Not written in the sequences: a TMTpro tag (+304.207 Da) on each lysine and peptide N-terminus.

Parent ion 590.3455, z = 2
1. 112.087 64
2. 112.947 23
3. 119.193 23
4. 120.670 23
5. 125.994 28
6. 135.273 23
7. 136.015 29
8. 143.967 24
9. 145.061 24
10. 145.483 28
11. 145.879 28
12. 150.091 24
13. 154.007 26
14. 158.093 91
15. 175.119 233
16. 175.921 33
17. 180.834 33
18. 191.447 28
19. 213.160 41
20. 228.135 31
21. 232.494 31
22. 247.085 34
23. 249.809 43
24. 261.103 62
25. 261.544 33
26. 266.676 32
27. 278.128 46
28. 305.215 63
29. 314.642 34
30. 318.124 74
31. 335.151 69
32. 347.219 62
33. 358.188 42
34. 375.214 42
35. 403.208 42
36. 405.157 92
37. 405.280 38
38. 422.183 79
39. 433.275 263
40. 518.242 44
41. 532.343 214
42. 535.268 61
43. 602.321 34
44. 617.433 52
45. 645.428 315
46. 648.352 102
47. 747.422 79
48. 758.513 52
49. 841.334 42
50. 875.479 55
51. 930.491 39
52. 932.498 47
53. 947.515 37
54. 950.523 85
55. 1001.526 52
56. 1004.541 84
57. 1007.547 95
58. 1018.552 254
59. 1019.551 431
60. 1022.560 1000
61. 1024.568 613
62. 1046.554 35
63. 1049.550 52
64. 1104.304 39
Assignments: 175.119: y1, 278.128: y2, 335.151: y3, 422.183: y4, 535.268: y5, 648.352: y6, 747.422: y7, 433.275: b1, 532.343: b2, 645.428: b3, 758.513: b4, 158.093: y1-NH3, 261.103: y2-NH3, 318.124: y3-NH3, 405.157: y4-NH3, 518.242: y5-NH3, 405.280: a1, 617.433: a3, 112.087: Imm-R-NH3, 305.215: whole tag
Peptide matches:
- QVLLSGCR 0.99
Modified residues: only the fixed ones | Molecular formula: C44[13C]7H91N13[15N]2O14S | Calculated mass: 1178.6766 Da | Explained intensity: 35% | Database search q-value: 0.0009 | Neutral mass: 1178.676 Da | Order not fixed by the main ion series: none

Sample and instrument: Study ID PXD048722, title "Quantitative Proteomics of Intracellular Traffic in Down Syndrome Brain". This sample is of Mus musculus origin. Experimental condition: strain: Ts65Dn x B6C3F1 offspring; material: cerebral cortex synaptic fraction; extract: Triton-insoluble synaptic fraction. Digestion was done with trypsin. Mass spectrometer: Orbitrap Fusion.